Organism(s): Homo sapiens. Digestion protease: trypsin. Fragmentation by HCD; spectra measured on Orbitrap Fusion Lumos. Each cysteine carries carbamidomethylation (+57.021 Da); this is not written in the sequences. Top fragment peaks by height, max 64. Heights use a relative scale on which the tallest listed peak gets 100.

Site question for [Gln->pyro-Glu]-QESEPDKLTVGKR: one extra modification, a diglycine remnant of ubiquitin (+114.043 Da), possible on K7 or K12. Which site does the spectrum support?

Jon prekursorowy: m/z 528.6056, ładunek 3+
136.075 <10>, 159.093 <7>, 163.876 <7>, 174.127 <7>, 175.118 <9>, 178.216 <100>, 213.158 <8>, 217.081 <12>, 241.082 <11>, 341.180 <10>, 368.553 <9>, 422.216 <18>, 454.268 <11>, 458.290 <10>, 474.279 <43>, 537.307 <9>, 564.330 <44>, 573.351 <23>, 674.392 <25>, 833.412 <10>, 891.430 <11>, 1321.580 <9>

When tested against y3 at 474.279, y4 at 573.351 and y5 at 674.392, the placement at K12 holds and the placement at K7 does not. Answer: K12 ([Gln->pyro-Glu]-QESEPDKLTVGK[GG]R).

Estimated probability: 99%
Assignments: 175.118 -> y1; 217.081 -> internal ES; 241.082 -> b2; 341.180 -> internal PDK; 454.268 -> internal PDKL; 458.290 -> y7++; 474.279 -> y3; 564.330 -> y9++; 573.351 -> y4; 674.392 -> y5